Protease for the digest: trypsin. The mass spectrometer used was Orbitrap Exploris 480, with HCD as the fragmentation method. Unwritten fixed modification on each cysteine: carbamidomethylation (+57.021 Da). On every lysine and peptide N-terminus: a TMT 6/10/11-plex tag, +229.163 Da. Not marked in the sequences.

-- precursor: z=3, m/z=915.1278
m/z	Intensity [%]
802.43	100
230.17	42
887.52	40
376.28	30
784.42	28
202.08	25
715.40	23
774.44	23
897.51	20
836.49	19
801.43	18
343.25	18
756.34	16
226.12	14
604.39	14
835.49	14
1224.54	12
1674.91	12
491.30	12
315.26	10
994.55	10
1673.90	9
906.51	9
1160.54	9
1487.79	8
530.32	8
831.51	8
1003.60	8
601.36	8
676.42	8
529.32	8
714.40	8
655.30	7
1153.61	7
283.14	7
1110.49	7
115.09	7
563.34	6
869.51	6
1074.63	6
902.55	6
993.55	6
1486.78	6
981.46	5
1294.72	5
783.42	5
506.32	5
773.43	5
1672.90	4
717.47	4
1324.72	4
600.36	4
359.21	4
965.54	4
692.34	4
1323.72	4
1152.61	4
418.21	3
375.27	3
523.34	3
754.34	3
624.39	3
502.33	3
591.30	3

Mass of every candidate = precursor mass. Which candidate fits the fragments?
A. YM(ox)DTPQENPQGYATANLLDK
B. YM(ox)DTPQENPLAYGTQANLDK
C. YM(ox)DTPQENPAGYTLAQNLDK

A, YM(ox)DTPQENPQGYATANLLDK. The b and y ions that match come to 14 for A, 8 for B and 9 for C.

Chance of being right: 99%
Peak assignments: 376.28 y1, 491.30 y2, 604.39 y3, 717.47 y4, 831.51 y5, 902.55 y6, 1003.60 y7, 1074.63 y8, 1294.72 y10, 655.30 b3, 756.34 b4, 981.46 b6, 1110.49 b7, 1224.54 b8, 591.30 b3-CH4SO, 692.34 b4-CH4SO, 1160.54 b8-CH4SO, 230.17 intact tag